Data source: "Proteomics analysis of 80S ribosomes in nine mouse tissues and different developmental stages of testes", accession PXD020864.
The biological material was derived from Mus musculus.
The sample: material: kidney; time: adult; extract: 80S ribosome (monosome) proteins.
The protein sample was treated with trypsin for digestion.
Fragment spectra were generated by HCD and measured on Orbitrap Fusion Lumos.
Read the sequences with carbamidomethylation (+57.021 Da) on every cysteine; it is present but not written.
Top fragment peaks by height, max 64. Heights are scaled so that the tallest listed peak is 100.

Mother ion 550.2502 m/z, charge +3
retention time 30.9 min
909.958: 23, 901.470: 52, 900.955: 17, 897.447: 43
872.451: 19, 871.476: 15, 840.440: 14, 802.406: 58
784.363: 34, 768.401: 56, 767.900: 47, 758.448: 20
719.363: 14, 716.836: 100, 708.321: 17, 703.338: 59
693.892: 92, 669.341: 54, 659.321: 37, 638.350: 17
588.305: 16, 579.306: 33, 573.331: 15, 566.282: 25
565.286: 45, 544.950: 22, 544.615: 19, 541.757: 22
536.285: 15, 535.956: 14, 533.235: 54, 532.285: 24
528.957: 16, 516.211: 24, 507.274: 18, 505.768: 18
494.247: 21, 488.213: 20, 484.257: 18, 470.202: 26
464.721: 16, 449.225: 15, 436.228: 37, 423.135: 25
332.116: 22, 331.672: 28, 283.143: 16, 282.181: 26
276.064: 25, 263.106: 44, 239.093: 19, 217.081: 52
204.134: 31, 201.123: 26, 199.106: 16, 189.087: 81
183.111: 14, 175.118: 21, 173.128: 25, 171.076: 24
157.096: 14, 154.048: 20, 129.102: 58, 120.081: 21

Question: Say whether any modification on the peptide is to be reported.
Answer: No.

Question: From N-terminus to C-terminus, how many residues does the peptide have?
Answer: Residue count: 14.

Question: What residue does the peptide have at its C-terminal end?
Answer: Lysine, written K.

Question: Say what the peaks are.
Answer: 204.134: y2, 532.285: y5, 669.341: y6, 784.363: y7, 897.447: y8, 449.225: y8 2+, 505.768: y9 2+, 579.306: y10 2+, 659.321: y11 2+, 716.836: y12 2+, 217.081: b2, 129.102: y1-H2O, 708.321: y12-NH3 2+, 189.087: a2, 423.135: int DCF, 120.081: F immonium

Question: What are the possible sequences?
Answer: SEDCFILDHGRDGK
Certainty: very high

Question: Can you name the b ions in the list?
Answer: b2.

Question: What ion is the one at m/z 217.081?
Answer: The peak at m/z 217.081 comes from b2, that is, the first 2 residues (SE), charge 1+.

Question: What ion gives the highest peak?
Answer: The signal at m/z 716.836 corresponds to y12 2+, namely the last 12 residues (DCFILDHGRDGK), charge 2+.

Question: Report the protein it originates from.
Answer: Gelsolin (Gsn, P13020), residues 326 to 339.